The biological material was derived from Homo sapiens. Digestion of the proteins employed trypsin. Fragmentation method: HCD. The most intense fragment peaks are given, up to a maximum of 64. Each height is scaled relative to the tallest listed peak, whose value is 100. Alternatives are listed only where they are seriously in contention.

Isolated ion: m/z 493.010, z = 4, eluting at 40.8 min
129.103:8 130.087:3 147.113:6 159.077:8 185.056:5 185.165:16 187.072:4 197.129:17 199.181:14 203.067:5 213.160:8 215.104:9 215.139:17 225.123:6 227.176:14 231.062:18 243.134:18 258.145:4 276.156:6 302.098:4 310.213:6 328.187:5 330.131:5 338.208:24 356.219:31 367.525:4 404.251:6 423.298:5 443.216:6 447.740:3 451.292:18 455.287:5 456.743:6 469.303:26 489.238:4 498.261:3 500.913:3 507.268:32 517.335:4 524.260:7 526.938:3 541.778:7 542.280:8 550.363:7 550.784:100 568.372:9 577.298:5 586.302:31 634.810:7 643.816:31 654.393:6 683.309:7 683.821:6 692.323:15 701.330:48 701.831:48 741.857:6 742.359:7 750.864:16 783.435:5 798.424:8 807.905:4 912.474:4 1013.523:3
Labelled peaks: 129.103 y1-H2O | 130.087 y1-NH3 | 147.113 y1 | 159.077 AS internal | 185.165 LV-CO internal | 187.072 DA internal | 199.181 II-CO internal | 203.067 DD-CO internal | 213.160 LV internal | 215.104 VD internal | 215.139 a2 | 225.123 b2-H2O | 227.176 II internal | 231.062 DD internal | 243.134 b2 | 258.145 y2-H2O | 276.156 y2 | 302.098 DDA internal | 328.187 LVD internal | 330.131 VDD internal | 338.208 b3-H2O | 356.219 b3 | 367.525 y9^3 | 404.251 y3 | 443.216 LVDD internal | 447.740 y7-H2O^2 | 451.292 b4-H2O | 456.743 y7^2 | 469.303 b4 | 498.261 y8-H2O^2 | 500.913 y13^3 | 507.268 y8^2 | 517.335 y4 | 541.778 y9-H2O^2 | 542.280 y9-H2O^2 isotope | 550.363 b5-H2O | 550.784 y9^2 | 568.372 b5 | 577.298 y10-H2O^2 | 586.302 y10^2 | 634.810 y11-H2O^2 | 643.816 y11^2 | 654.393 y5 | 692.323 y12-H2O^2 | 701.330 y12^2 | 701.831 y12^2 isotope | 741.857 y13-H2O^2 | 742.359 y13-H2O^2 isotope | 750.864 y13^2 | 783.435 y6 | 798.424 b7 | 912.474 y7 | 1013.523 y8
Top candidate: EIILVDDASTEEHLKEK (0.99)
Modified residues: none | Bonds covered: 15 of 16 | Protein match: Polypeptide N-acetylgalactosaminyltransferase 6 (GALNT6, Q8NCL4) | Position in protein: 211-227 | Organism: Homo sapiens | Residues whose order the peaks leave open: E1-I2